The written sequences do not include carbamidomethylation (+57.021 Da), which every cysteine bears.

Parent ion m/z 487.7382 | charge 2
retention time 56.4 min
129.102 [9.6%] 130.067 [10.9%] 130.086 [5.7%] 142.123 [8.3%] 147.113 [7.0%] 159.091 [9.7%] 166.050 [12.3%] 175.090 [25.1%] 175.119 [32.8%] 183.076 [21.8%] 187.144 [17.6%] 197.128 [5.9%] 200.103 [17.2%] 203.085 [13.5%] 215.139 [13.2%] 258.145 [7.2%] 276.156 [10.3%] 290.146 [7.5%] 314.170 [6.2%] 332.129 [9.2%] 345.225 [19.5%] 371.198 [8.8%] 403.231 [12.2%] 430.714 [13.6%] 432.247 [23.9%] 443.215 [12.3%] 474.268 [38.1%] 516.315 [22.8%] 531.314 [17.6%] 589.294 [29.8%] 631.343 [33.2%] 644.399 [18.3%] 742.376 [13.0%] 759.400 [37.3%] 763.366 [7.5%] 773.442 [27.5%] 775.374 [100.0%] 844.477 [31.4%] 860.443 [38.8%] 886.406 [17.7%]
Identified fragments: 159.091: immonium W, 175.119: y1, 183.076: b2-NH3, 200.103: b2, 345.225: y3, 443.215: y7-H2O++, 474.268: y4, 589.294: y5, 775.374: y6, 886.406: y7-NH3
Leading candidate: AQWDEGLR (confidence 99%)
Molecular formula: C42H63N13O14
Theoretical neutral mass: 973.4617 Da
Explained intensity: 39%
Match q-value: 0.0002
Precursor neutral mass: 973.462 Da
Another precursor seems to contribute: MAELVGVEK, 2+, precursor 488.26. Ions: 147.113: y1, 203.085: b2, 276.156: y2, 332.129: b3, 432.247: y4, 531.314: y5, 644.399: y6, 773.442: y7, 844.477: y8

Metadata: Derived from Mycobacterium tuberculosis H37Rv. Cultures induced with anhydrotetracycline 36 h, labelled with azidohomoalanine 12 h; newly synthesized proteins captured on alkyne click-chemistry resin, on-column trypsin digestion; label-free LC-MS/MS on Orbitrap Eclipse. Proteins were digested with trypsin. Instrument used: Orbitrap Eclipse.